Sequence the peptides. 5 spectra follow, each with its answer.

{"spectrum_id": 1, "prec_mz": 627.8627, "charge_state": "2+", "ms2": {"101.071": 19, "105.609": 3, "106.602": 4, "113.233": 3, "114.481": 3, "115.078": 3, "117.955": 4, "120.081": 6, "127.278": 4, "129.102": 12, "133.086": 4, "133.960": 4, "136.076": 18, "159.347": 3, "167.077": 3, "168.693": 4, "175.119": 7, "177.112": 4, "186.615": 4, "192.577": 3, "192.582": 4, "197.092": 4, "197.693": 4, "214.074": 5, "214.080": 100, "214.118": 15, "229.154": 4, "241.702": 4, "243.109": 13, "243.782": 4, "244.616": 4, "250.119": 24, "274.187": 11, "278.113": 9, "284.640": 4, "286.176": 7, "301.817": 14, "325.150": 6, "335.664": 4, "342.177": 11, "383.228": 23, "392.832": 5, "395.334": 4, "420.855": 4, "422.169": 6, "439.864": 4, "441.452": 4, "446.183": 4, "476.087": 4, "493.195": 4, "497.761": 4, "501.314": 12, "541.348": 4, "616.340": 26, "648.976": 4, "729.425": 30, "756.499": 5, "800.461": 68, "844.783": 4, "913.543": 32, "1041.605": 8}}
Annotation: 175.119 -> y1, 274.187 -> y2, 501.314 -> y4, 616.340 -> y5, 729.425 -> y6, 800.461 -> y7, 913.543 -> y8, 1041.605 -> y9, 214.118 -> b2, 342.177 -> b3, 197.092 -> b2-NH3, 325.150 -> b3-NH3, 101.071 -> imm(Q)
Candidate: VNQLAIDNLVR
Posterior probability: 99%

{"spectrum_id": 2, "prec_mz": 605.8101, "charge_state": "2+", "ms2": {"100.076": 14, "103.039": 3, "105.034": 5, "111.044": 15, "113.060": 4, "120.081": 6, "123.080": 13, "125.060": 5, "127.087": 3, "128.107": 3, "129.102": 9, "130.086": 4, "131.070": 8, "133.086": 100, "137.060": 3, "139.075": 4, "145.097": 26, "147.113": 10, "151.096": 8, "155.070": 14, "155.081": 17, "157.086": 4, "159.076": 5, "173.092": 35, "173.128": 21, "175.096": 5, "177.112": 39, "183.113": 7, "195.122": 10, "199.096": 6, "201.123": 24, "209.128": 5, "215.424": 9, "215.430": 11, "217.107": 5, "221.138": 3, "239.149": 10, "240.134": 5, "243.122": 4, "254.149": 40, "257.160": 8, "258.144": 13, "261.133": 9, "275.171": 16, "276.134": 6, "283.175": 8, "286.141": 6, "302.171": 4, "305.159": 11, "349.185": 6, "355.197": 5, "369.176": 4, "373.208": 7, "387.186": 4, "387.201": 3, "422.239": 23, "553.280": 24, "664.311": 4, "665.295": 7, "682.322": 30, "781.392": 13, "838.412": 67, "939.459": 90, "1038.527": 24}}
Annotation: 147.113 -> y1, 275.171 -> y2, 422.239 -> y3, 553.280 -> y4, 682.322 -> y5, 781.392 -> y6, 838.412 -> y7, 939.459 -> y8, 1038.527 -> y9, 173.092 -> b2, 373.208 -> b4, 129.102 -> y1-H2O, 130.086 -> y1-NH3, 257.160 -> y2-H2O, 258.144 -> y2-NH3, 664.311 -> y5-H2O, 665.295 -> y5-NH3, 155.081 -> b2-H2O, 254.149 -> b3-H2O, 355.197 -> b4-H2O, 145.097 -> a2, 159.076 -> int TG, 173.128 -> int TV-CO, 183.113 -> int TV-H2O, 201.123 -> int TV, 276.134 -> int FQ, 286.141 -> int GVE, 302.171 -> int TVT, 387.186 -> int TGVE, 120.081 -> imm(F)
Candidate: ATVTGVEMFQK
Posterior probability: 99%

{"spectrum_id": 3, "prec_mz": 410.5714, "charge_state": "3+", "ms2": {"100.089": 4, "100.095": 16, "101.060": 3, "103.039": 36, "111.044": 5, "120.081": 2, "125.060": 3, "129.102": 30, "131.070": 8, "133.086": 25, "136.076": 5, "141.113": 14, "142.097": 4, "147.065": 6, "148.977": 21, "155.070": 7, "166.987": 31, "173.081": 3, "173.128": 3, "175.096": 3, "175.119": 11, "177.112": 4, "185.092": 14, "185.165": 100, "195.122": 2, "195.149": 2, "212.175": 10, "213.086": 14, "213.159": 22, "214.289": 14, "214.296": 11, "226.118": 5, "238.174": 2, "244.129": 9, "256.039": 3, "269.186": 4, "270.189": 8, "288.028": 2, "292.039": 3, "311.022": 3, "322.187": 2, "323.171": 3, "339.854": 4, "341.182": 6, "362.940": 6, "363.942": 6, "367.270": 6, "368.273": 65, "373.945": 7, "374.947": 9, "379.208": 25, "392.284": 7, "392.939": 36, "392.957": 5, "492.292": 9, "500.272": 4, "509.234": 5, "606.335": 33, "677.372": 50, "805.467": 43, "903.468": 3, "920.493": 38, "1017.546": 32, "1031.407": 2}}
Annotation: 175.119 -> y1, 322.187 -> y2, 379.208 -> y3, 492.292 -> y4, 606.335 -> y5, 677.372 -> y6, 805.467 -> y7, 920.493 -> y8, 1017.546 -> y9, 339.854 -> y9+++, 213.159 -> b2, 903.468 -> y8-NH3, 500.272 -> y9-H2O++, 195.149 -> b2-H2O, 185.165 -> a2, 185.092 -> int PD-CO, 213.086 -> int PD, 244.129 -> int DK, 341.182 -> int PDK, 120.081 -> imm(F)
Candidate: LVPDKANLGFR
Posterior probability: 99%

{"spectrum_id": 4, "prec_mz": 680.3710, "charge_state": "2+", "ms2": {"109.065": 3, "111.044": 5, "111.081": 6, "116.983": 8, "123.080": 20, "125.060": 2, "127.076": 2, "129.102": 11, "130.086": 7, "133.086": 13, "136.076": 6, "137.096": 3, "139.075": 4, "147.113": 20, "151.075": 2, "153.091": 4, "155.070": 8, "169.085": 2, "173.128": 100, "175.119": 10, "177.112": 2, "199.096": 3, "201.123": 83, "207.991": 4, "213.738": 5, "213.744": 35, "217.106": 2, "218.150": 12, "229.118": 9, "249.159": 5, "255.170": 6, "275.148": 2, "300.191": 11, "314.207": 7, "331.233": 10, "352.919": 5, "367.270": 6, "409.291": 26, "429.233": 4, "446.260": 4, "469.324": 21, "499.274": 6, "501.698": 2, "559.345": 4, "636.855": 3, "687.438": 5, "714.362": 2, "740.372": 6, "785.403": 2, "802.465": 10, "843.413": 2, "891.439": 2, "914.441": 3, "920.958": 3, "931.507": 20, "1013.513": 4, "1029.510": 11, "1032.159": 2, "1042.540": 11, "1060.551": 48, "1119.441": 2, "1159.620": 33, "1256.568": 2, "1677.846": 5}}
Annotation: 147.113 -> y1, 218.150 -> y2, 331.233 -> y3, 446.260 -> y4, 559.345 -> y5, 687.438 -> y6, 802.465 -> y7, 931.507 -> y8, 1060.551 -> y9, 1159.620 -> y10, 636.855 -> y11++, 201.123 -> b2, 300.191 -> b3, 429.233 -> b4, 1029.510 -> b9, 129.102 -> y1-H2O, 130.086 -> y1-NH3, 314.207 -> y3-NH3, 1042.540 -> y9-H2O, 173.128 -> a2, 229.118 -> int VE
Candidate: SLVEEDKLDLAK
Posterior probability: 99%

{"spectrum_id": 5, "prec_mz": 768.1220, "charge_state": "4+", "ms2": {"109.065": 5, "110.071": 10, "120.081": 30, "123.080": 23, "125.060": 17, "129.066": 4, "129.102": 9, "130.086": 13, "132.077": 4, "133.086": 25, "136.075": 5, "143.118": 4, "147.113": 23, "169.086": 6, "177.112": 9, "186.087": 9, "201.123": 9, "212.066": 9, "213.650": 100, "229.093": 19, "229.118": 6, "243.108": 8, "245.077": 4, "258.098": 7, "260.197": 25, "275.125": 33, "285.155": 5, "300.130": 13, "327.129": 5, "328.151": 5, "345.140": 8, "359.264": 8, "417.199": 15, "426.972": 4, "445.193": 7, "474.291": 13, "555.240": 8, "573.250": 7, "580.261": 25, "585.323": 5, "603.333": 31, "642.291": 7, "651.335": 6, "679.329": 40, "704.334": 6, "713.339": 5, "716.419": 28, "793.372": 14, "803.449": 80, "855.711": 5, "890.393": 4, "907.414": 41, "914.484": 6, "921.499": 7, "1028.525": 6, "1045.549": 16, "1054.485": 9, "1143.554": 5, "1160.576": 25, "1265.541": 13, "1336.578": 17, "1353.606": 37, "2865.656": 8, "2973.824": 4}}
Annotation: 147.113 -> y1, 260.197 -> y2, 359.264 -> y3, 474.291 -> y4, 603.333 -> y5, 716.419 -> y6, 803.449 -> y7, 1045.549 -> y9, 1160.576 -> y10, 275.125 -> b2, 417.199 -> b4, 580.261 -> b5, 679.329 -> b6, 793.372 -> b7, 907.414 -> b8, 1054.485 -> b9, 1353.606 -> b12, 129.102 -> y1-H2O, 130.086 -> y1-NH3, 585.323 -> y5-H2O, 914.484 -> y8-NH3, 1028.525 -> y9-NH3, 1143.554 -> y10-NH3, 328.151 -> b3-H2O, 890.393 -> b8-NH3, 1265.541 -> b11-NH3, 1336.578 -> b12-NH3, 651.335 -> a6, 129.066 -> int AG, 186.087 -> int NA, 201.123 -> int SI, 229.093 -> int NN, 229.118 -> int DL, 243.108 -> int NQ, 245.077 -> int ED, 285.155 -> int NAV, 300.130 -> int NNA, 345.140 -> int AGTD, 445.193 -> int TDLD, 110.071 -> imm(H), 120.081 -> imm(F), 136.075 -> imm(Y)
Candidate: HHAAYVNNFNNAVAGTDLDNQSIEDVIK
Posterior probability: 99%

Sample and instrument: The sample originates from Synechocystis sp. PCC 6803. enzyme=trypsin. Instrument of acquisition: Q Exactive HF. Charge deconvolution was applied to those fragments whose charge was readable.